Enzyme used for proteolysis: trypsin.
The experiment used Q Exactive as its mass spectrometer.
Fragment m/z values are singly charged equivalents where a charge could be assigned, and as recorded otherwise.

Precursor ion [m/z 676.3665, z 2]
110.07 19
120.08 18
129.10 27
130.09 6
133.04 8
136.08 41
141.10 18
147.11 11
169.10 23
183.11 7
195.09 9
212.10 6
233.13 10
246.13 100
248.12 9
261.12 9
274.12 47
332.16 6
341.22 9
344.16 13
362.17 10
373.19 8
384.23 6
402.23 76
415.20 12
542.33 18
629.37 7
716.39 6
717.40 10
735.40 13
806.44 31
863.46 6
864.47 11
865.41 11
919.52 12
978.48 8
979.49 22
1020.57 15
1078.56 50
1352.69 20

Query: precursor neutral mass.
It comes to 1350.718 Da, via (m/z − 1.00728) × 2.

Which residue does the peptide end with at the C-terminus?
Lysine, symbol K.

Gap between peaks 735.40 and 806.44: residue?
For a gap of 71.04, the match is alanine (A), with residue mass 71.04.

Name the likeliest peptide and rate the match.
APYTIAAYVPGTK (firm)

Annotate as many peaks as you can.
[(129.10, "y1-H2O"), (130.09, "y1-NH3"), (136.08, "immonium Y"), (141.10, "a2"), (147.11, "y1"), (169.10, "b2"), (332.16, "b3"), (344.16, "PYT-H2O internal"), (362.17, "PYT internal"), (384.23, "y4-H2O"), (402.23, "y4"), (415.20, "b4-H2O"), (717.40, "y7-H2O"), (735.40, "y7"), (806.44, "y8"), (919.52, "y9"), (1020.57, "y10")]